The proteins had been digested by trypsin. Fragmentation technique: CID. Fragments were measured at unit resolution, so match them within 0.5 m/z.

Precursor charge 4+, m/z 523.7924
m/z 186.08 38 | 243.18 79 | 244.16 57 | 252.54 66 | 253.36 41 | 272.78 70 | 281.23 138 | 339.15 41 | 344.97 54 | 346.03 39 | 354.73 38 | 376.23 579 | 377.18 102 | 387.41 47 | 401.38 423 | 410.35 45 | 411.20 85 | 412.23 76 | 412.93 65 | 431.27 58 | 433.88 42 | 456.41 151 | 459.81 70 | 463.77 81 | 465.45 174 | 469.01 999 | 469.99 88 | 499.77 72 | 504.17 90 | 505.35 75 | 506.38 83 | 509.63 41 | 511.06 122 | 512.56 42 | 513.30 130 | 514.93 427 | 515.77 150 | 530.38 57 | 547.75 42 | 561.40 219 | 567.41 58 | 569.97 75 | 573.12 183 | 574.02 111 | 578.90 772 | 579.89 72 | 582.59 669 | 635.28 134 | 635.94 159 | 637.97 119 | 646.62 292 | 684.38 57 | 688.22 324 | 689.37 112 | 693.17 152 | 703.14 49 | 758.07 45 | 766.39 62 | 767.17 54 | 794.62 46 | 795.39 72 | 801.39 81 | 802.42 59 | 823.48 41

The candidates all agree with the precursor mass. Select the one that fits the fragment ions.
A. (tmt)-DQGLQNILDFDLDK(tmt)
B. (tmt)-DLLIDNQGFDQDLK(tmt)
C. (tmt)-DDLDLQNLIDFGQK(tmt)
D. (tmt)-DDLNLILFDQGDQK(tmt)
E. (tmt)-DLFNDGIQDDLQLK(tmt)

Option C: (tmt)-DDLDLQNLIDFGQK(tmt). A count of matched b and y ions gives 5 for A, 3 for B, 17 for C, 9 for D and 2 for E.

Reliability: 0.90
Explained peaks: 376.23 [y1], 504.17 [y2], 561.40 [y3], 281.23 [y3++], 823.48 [y5], 469.01 [y6++], 582.59 [y8++], 646.62 [y9++], 573.12 [b3], 688.22 [b4], 801.39 [b5], 401.38 [b5++], 578.90 [b8++], 635.28 [b9++], 693.17 [b10++], 513.30 [b7-H2O++], 377.18 [y1 isotope], 689.37 [b4 isotope]